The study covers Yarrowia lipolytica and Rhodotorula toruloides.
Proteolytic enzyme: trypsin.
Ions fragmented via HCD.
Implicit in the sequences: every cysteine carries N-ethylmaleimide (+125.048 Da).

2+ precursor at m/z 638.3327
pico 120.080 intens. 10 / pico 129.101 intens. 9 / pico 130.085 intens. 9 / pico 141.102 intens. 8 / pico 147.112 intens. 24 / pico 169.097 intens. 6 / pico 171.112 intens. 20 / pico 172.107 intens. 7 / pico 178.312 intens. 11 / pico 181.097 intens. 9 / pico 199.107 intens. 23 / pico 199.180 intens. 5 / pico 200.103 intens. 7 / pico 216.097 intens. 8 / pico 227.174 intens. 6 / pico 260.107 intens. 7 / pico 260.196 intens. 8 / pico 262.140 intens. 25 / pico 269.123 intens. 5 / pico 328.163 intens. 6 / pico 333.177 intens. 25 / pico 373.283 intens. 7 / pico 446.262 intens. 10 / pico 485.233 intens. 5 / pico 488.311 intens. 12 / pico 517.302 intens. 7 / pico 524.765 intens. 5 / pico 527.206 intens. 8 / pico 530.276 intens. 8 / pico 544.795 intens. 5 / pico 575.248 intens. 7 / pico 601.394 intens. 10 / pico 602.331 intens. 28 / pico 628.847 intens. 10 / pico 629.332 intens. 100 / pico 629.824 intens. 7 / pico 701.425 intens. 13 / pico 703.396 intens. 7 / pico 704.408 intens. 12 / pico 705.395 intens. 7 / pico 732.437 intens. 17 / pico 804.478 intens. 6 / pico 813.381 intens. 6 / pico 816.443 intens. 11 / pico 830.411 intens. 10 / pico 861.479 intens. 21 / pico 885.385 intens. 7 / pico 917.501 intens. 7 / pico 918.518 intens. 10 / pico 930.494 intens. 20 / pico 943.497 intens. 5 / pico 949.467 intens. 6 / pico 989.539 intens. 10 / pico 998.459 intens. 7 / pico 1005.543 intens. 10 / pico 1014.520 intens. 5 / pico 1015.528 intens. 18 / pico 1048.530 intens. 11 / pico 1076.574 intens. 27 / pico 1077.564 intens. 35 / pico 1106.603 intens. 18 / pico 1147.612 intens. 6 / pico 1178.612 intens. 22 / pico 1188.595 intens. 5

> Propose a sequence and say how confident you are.
QASQEMLDLLK
Reliability: 99%

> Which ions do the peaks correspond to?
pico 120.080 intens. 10 [n/a] / pico 129.101 intens. 9 [n/a] / pico 130.085 intens. 9 [y1-NH3] / pico 141.102 intens. 8 [n/a] / pico 147.112 intens. 24 [y1] / pico 169.097 intens. 6 [n/a] / pico 171.112 intens. 20 [n/a] / pico 172.107 intens. 7 [a2] / pico 178.312 intens. 11 [n/a] / pico 181.097 intens. 9 [n/a] / pico 199.107 intens. 23 [n/a] / pico 199.180 intens. 5 [n/a] / pico 200.103 intens. 7 [b2] / pico 216.097 intens. 8 [n/a] / pico 227.174 intens. 6 [n/a] / pico 260.107 intens. 7 [n/a] / pico 260.196 intens. 8 [y2] / pico 262.140 intens. 25 [n/a] / pico 269.123 intens. 5 [b3-H2O] / pico 328.163 intens. 6 [n/a] / pico 333.177 intens. 25 [n/a] / pico 373.283 intens. 7 [y3] / pico 446.262 intens. 10 [n/a] / pico 485.233 intens. 5 [n/a] / pico 488.311 intens. 12 [y4] / pico 517.302 intens. 7 [n/a] / pico 524.765 intens. 5 [n/a] / pico 527.206 intens. 8 [b5-NH3] / pico 530.276 intens. 8 [y9-NH3²⁺] / pico 544.795 intens. 5 [n/a] / pico 575.248 intens. 7 [n/a] / pico 601.394 intens. 10 [y5] / pico 602.331 intens. 28 [n/a] / pico 628.847 intens. 10 [n/a] / pico 629.332 intens. 100 [p-H2O²⁺] / pico 629.824 intens. 7 [p-NH3²⁺] / pico 701.425 intens. 13 [n/a] / pico 703.396 intens. 7 [n/a] / pico 704.408 intens. 12 [n/a] / pico 705.395 intens. 7 [n/a] / pico 732.437 intens. 17 [y6] / pico 804.478 intens. 6 [n/a] / pico 813.381 intens. 6 [n/a] / pico 816.443 intens. 11 [n/a] / pico 830.411 intens. 10 [n/a] / pico 861.479 intens. 21 [y7] / pico 885.385 intens. 7 [b8-H2O] / pico 917.501 intens. 7 [n/a] / pico 918.518 intens. 10 [n/a] / pico 930.494 intens. 20 [n/a] / pico 943.497 intens. 5 [n/a] / pico 949.467 intens. 6 [n/a] / pico 989.539 intens. 10 [y8] / pico 998.459 intens. 7 [b9-H2O] / pico 1005.543 intens. 10 [n/a] / pico 1014.520 intens. 5 [n/a] / pico 1015.528 intens. 18 [n/a] / pico 1048.530 intens. 11 [n/a] / pico 1076.574 intens. 27 [y9] / pico 1077.564 intens. 35 [n/a] / pico 1106.603 intens. 18 [n/a] / pico 1147.612 intens. 6 [y10] / pico 1178.612 intens. 22 [n/a] / pico 1188.595 intens. 5 [n/a]

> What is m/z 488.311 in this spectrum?
m/z: 488.311 | Ion: y4 | Description: the last 4 residues (DLLK), charge 1+

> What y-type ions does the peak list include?
y1, y2, y3, y4, y5, y6, y7, y8, y9 and y10.

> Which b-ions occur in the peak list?
b2.